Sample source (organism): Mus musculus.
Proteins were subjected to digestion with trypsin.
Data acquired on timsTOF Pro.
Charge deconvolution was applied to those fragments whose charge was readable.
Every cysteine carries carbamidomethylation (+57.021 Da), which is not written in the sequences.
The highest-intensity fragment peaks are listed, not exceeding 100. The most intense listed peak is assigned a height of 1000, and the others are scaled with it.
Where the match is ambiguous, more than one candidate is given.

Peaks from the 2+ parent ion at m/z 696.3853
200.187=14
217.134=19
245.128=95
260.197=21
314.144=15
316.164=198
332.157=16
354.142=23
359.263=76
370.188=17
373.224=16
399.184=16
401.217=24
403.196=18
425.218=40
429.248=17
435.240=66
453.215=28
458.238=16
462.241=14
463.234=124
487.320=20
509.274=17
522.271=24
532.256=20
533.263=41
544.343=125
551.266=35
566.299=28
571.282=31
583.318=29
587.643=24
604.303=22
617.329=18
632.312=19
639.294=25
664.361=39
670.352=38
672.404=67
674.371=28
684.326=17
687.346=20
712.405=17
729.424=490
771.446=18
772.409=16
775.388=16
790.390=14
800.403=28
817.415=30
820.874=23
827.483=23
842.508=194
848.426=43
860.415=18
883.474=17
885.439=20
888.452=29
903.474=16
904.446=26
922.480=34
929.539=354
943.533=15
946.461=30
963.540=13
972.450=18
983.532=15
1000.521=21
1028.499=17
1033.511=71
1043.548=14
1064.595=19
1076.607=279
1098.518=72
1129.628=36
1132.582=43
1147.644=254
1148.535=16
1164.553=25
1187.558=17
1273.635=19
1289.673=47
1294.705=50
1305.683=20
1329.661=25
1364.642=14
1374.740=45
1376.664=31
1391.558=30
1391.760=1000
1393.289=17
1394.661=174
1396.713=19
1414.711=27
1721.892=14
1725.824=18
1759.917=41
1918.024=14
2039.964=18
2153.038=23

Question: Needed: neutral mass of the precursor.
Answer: The expression (m/z − 1.00728) × 2 evaluates to 1390.756 Da.

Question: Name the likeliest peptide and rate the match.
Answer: PFAFSLGQGQVIK
Probability correct: 0.99

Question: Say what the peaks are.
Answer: 217.134 a2, 245.128 b2, 260.197 y2, 314.144 QGQ internal, 316.164 b3, 359.263 y3, 435.240 a4, 453.215 FAFS internal, 463.234 b4, 487.320 y4, 532.256 b5-H2O, 544.343 y5, 672.404 y6, 712.405 y7-NH3, 729.424 y7, 842.508 y8, 848.426 b8, 929.539 y9, 1033.511 b10, 1076.607 y10, 1129.628 y11-H2O, 1132.582 b11, 1147.644 y11, 1294.705 y12, 1391.760 p

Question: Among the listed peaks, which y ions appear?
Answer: y2, y3, y4, y5, y6, y7, y8, y9, y10, y11 and y12.